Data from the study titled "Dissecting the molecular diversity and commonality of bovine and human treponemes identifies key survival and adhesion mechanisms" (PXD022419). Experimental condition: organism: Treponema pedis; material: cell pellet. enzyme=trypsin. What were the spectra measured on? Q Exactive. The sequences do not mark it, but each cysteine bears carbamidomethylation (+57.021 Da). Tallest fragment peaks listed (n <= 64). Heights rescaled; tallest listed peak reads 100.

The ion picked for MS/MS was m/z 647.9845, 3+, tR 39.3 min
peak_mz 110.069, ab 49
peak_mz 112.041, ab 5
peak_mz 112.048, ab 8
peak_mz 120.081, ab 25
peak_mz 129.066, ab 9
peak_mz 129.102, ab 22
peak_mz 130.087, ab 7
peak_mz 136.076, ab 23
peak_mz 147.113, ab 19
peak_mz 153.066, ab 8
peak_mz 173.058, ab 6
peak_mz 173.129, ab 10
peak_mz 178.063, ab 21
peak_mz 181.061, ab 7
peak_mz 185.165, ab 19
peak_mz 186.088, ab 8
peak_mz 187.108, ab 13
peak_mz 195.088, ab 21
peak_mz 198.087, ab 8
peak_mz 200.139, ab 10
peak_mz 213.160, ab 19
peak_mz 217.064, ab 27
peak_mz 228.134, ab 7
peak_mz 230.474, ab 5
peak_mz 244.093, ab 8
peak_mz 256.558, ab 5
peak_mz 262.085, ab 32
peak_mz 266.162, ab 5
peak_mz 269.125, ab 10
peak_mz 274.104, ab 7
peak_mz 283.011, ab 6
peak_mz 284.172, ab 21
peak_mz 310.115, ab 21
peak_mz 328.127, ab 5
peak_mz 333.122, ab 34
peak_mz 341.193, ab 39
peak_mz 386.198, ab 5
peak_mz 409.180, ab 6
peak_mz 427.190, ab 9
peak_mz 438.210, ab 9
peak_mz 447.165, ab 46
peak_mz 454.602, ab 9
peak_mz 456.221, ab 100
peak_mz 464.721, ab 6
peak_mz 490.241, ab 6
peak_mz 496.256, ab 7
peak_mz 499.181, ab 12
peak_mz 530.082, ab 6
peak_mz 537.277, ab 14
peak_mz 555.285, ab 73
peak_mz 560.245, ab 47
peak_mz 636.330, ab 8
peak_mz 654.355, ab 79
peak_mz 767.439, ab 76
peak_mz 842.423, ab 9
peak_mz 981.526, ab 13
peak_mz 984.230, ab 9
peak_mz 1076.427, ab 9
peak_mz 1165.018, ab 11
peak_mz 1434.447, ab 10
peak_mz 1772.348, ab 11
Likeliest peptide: M[Oxidation]NANIGTDGADVLVVN[Deamidated]GHK (0.99)
Chemical formula: C80H132N24O30S
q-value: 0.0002
Source protein: Glyceraldehyde-3-phosphate dehydrogenase (gap, S5ZNU1)
Residues whose order the peaks leave open: M1-N2, G6-A10
Fragment matches: 456.221: y(4), 654.355: y(6), 767.439: y(7), 555.285: y(5), 110.069: immonium H, 560.245: b(5), 447.165: b(4), 341.193: y(3), 333.122: b(3), 262.085: b(2), 129.102: y(1)-18, 310.115: internal N[Deamidated]GH, 284.172: y(2), 195.088: internal GH, 185.165: internal VL-28, 213.160: internal VL, 147.113: y(1), 537.277: y(16)(3+), 981.526: y(9), 269.125: b(3)-64, 200.139: internal NI-28, 1076.427: b(11), 438.210: y(4)-18, 129.066: internal GA, 186.088: internal NA, 244.093: internal DGA, 198.087: b(2)-64, 228.134: internal NI, 274.104: internal GTD, 130.087: y(1)-17, 409.180: internal VN[Deamidated]GH, 266.162: y(2)-18